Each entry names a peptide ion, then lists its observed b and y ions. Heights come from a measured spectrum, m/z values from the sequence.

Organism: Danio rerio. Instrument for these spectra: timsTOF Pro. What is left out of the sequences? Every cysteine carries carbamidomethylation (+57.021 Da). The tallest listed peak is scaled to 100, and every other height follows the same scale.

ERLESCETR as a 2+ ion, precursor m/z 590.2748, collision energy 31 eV
276.167 39.2 = y2
286.151 31.1 = b2
399.235 25.7 = b3
405.209 14.2 = y3
528.278 43.2 = b4
565.240 14.9 = y4
615.310 65.5 = b5
652.272 100.0 = y5
775.340 34.4 = b6
781.315 29.1 = y6
894.399 32.4 = y7
904.383 53.4 = b7
1005.431 22.3 = b8

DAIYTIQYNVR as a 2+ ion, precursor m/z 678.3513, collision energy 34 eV
274.187 28.9 = y2
300.155 37.2 = b3
388.230 70.5 = y3
463.219 21.2 = b4
551.294 56.4 = y4
564.266 16.0 = b5
679.352 100.0 = y5
792.436 40.4 = y6
805.409 34.0 = b7
893.484 74.4 = y7
1056.547 21.2 = y8
1169.631 28.9 = y9

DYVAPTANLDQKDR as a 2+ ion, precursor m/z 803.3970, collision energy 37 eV
279.098 60.6 = b2
290.146 100.0 = y2
378.166 68.7 = b3
449.203 80.8 = b4
546.256 24.2 = b5
546.299 42.4 = y4
661.326 73.7 = y5
774.410 24.2 = y6
888.453 25.2 = y7
945.468 19.2 = b9
959.490 20.2 = y8
1060.538 21.2 = y9
1157.591 19.2 = y10
1228.628 43.4 = y11

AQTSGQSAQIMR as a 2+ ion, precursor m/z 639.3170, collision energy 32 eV
388.183 61.8 = b4
547.302 18.2 = y4
618.339 41.8 = y5
660.295 16.4 = b7
705.371 89.1 = y6
833.430 96.4 = y7
890.451 98.2 = y8
977.483 100.0 = y9
1078.531 43.6 = y10

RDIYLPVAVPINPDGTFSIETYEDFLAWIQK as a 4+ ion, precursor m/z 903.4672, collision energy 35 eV
379.713 46.0 = b6^2
385.219 63.1 = b3
388.255 67.1 = y3
429.248 88.1 = b7^2
464.766 69.7 = b8^2
514.300 34.2 = b9^2
548.283 63.1 = b4
562.827 51.3 = b10^2
574.335 69.7 = y4
575.301 94.7 = y9^2
619.369 51.3 = b11^2
645.372 31.6 = y5
661.367 34.2 = b5
676.390 44.7 = b12^2
758.420 100.0 = b6
758.456 32.9 = y6
857.488 34.2 = b7
861.465 14.5 = b16^2
905.524 31.6 = y7
928.525 61.9 = b8
1020.551 50.0 = y8
1024.504 44.7 = y17^2
1027.594 29.0 = b9
1130.544 48.7 = y19^2
1149.594 23.7 = y9
1187.566 43.4 = y20^2
1292.634 69.7 = y22^2
1312.657 40.8 = y10
1342.168 11.8 = y23^2
1351.773 35.5 = b12
1413.705 13.2 = y11
1620.874 11.8 = b15

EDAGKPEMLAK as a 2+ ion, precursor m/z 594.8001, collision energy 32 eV
218.150 20.4 = y2
245.077 18.5 = b2
316.114 27.1 = b3
373.135 32.1 = b4
462.274 18.5 = y4
501.230 14.2 = b5
591.317 59.3 = y5
598.283 16.1 = b6
688.370 24.1 = y6
727.326 6.2 = b7
816.465 13.0 = y7
858.366 43.8 = b8
873.486 100.0 = y8
944.523 30.9 = y9
971.450 5.6 = b9
1042.487 5.6 = b10
1059.550 19.1 = y10

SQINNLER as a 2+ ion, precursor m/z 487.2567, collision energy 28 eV
216.098 41.9 = b2
304.162 31.4 = y2
417.246 46.7 = y3
531.289 41.9 = y4
557.268 35.2 = b5
645.331 61.9 = y5
670.352 29.5 = b6
758.416 100.0 = y6

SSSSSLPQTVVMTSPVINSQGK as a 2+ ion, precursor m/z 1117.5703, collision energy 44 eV
349.135 70.5 = b4
419.225 11.5 = y4
436.167 42.3 = b5
533.268 100.0 = y5
549.251 85.9 = b6
646.304 68.0 = b7
646.352 26.9 = y6
745.420 24.4 = y7
774.363 39.7 = b8
842.473 70.5 = y8
875.411 23.1 = b9
929.505 30.8 = y9
974.479 42.3 = b10
1030.553 66.7 = y10
1073.547 53.9 = b11
1161.593 14.1 = y11
1260.662 26.9 = y12
1685.889 11.5 = y16

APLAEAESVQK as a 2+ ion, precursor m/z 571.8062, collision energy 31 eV
275.171 13.6 = y2
282.181 27.6 = b3
353.218 23.9 = b4
374.240 19.4 = y3
461.272 28.5 = y4
482.261 19.1 = b5
553.298 16.7 = b6
590.314 28.5 = y5
661.352 46.4 = y6
682.341 13.0 = b7
769.373 2.7 = b8
790.394 63.6 = y7
861.431 100.0 = y8
868.441 9.7 = b9
974.515 24.9 = y9
996.500 2.7 = b10
1071.568 9.4 = y10